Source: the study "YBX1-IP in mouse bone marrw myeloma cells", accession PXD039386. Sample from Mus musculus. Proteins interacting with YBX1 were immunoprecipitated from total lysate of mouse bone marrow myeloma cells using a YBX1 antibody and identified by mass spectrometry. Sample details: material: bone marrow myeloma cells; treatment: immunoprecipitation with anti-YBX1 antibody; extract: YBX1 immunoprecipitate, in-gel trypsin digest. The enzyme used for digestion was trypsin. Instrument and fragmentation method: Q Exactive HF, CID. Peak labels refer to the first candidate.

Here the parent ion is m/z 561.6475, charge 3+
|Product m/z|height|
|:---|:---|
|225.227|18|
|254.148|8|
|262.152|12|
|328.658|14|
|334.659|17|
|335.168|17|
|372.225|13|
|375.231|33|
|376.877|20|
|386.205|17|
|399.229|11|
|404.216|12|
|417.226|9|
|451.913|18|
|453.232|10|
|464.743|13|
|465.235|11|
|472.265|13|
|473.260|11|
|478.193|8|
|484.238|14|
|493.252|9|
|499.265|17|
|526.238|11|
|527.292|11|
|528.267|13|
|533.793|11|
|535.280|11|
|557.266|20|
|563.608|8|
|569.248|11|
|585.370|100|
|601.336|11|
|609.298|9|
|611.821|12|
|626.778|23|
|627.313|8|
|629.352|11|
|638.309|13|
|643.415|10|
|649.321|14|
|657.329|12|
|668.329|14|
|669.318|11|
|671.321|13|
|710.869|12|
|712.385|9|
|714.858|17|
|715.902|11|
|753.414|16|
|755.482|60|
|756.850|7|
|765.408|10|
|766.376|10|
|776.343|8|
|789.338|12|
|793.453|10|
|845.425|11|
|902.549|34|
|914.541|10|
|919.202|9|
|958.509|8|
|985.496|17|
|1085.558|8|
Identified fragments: b3 (254.15), y2 (262.15), b6++ (334.66), y3 (375.23), b8++ (464.74), b9-H2O++ (484.24), b9++ (493.25), y5 (585.37), y7 (755.48), y14++ (793.45), y8 (902.55), b9 (985.50)
Proposed peptides:
1. PGVYHNLFGLPLISR (prob. 99%)
Mods: none
Elemental formula: C80H123N21O19
Calculated mass: 1681.9304 Da
Precursor error: -5.8 ppm
Explained intensity: 34%
Cleavages seen: 9 of 14
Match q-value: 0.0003
From protein: Twinkle mtDNA helicase (Twnk, Q8CIW5)
Neutral mass: 1681.921 Da